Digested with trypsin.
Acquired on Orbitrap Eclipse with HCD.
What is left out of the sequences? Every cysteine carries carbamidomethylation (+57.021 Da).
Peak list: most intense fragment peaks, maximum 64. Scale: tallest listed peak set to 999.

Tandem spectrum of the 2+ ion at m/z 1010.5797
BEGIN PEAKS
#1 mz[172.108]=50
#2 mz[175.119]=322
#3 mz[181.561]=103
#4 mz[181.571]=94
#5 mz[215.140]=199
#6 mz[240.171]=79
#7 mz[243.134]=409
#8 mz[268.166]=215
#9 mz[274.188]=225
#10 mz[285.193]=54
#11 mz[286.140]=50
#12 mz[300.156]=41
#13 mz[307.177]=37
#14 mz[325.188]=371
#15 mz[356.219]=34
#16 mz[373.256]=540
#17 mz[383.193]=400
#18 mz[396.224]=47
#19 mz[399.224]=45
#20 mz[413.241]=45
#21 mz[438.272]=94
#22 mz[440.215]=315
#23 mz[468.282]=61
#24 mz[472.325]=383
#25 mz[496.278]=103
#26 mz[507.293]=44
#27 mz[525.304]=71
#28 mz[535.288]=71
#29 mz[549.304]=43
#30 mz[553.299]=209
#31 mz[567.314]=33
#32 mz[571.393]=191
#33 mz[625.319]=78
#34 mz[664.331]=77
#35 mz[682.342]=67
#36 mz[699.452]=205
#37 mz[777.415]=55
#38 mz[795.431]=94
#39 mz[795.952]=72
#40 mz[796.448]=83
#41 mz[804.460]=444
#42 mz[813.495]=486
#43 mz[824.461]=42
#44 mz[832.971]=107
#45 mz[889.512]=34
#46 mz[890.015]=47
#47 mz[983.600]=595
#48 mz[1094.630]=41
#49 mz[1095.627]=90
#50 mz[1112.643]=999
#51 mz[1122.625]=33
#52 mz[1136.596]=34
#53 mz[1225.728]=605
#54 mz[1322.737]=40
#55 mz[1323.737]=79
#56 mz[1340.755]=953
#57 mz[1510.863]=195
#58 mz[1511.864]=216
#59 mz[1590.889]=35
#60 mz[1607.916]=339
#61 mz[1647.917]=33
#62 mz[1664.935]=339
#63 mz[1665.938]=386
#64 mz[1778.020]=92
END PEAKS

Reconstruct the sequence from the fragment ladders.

In neutral form, the 2+ precursor at m/z 1010.5797 has a mass of 2019.145 Da.

In the y series, reading runs from the C-terminus and begins at water plus a proton (19.018):
y1 175.119: +156.101 = R
y2 274.188: +99.069 = V
y3 373.256: +99.068 = V
y4 472.325: +99.069 = V
y5 571.393: +99.068 = V
y6 699.452: +128.059 = Q
y7 813.495: +114.043 = N
y? 983.600: +170.105 = a gap consistent with A + V, or G + L/I
y? 1112.643: +129.043 = E
y? 1225.728: +113.085 = L/I
y? 1340.755: +115.027 = D
y? 1510.863: +170.108 = a gap consistent with A + V, or G + L/I
y? 1607.916: +97.053 = P
y? 1664.935: +57.019 = G
y? 1778.020: +113.085 = L/I
MH+ - last y ion: 242.13 = a gap consistent with E + L/I, or K + N

The b series is read from the N-terminus and starts from a proton (1.007):
b2 243.134: +242.127 = a gap consistent with E + L/I, or K + N
b3 356.219: +113.085 = L/I
b4 413.241: +57.022 = G
b? 795.431: +382.190 = an open gap

The steps fix <242.127>LGP<170.108>DLE<170.105>NQVVVVR, where a mass stands for residues that they leave open. L stands for leucine or isoleucine, which have the same mass.

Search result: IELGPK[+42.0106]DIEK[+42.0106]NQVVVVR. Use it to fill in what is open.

Gap 242.127 -> IE (242.127)
Gap 170.108 -> K[+42.0106] (170.106)
Gap 170.105 -> K[+42.0106] (170.106)
Its calculated mass is 2019.136 Da, and the precursor gives 2019.145.

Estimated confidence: 0.90
Peak annotations: 175.119 y1, 274.188 y2, 373.256 y3, 472.325 y4, 571.393 y5, 699.452 y6, 813.495 y7, 983.600 y8, 1112.643 y9, 1225.728 y10, 1340.755 y11, 1510.863 y12, 1607.916 y13, 804.460 y13(2+), 1664.935 y14, 832.971 y14(2+), 1778.020 y15, 889.512 y15(2+), 243.134 b2, 356.219 b3, 413.241 b4, 795.431 b7, 1094.630 y9-H2O, 1095.627 y9-NH3, 1322.737 y11-H2O, 1323.737 y11-NH3, 1590.889 y13-NH3, 795.952 y13-NH3(2+), 777.415 b7-H2O, 215.140 a2, 240.171 internal-PK[+42.0106]-CO, 268.166 internal-PK[+42.0106], 286.140 internal-K[+42.0106]D, 300.156 internal-EK[+42.0106], 325.188 internal-GPK[+42.0106], 383.193 internal-PK[+42.0106]D, 399.224 internal-K[+42.0106]DI, 438.272 internal-LGPK[+42.0106], 440.215 internal-GPK[+42.0106]D, 496.278 internal-PK[+42.0106]DI, 625.319 internal-PK[+42.0106]DIE, 796.448 y13-NH3(2+) M+1, 890.015 y15(2+) M+1, 1511.864 y12 M+1, 1665.938 y14 M+1